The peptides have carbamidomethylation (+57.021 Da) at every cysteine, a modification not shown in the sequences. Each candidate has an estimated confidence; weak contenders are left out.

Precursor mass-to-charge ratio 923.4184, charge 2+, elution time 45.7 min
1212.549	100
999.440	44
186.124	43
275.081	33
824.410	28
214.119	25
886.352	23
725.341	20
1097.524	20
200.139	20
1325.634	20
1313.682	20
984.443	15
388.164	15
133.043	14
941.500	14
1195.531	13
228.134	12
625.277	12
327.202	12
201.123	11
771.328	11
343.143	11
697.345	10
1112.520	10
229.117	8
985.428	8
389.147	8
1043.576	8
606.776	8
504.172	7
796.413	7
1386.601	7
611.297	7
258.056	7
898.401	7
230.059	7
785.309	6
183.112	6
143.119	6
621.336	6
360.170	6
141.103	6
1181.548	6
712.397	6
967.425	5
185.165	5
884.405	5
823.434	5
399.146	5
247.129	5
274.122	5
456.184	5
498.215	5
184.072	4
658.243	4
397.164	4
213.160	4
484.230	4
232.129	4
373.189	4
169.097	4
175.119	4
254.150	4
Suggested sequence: NVLTCHVCLDICNID, 0.99
Chemical formula: C75H124N22O26S3
Monoisotopic mass: 1844.8219 Da
Precursor mass error: +0.2 ppm
Explained intensity: 61%
Cleavages seen: 9 of 14
Protein match: Collagen alpha-3(VI) chain (Col6a3, E9PWQ3)
Position in protein: 2577-2591
Neutral mass: 1844.822 Da
Residues whose order the peaks leave open: N1-V2, T4-H6, C12-N13, I14-D15
Annotated peaks: 247.13 is y2, 214.12 is b2, 327.20 is b3, 725.34 is b6, 824.41 is b7, 984.44 is b8, 1097.52 is b9, 1212.55 is b10, 606.78 is b10++, 1325.63 is b11, 229.12 is y2-H2O, 504.17 is y4-NH3, 1195.53 is b10-NH3, 186.12 is a2, 697.35 is a6, 796.41 is a7, 185.17 is internal VL-CO, 200.14 is internal NI-CO, 213.16 is internal VL, 228.13 is internal NI, 274.12 is internal CL, 275.08 is internal CN, 373.19 is internal VCL, 388.16 is internal ICN, 389.15 is internal CLD, 397.16 is internal CHV, 399.15 is internal TCH, 498.22 is internal TCHV, 133.04 is immonium C(cam)

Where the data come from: Species of origin: Mus musculus. Experimental condition: strain: C57BL/6; material: knee joint cartilage; health: osteoarthritis (anterior cruciate ligament transection). Protease used: trypsin. Spectra were acquired on Q Exactive HF.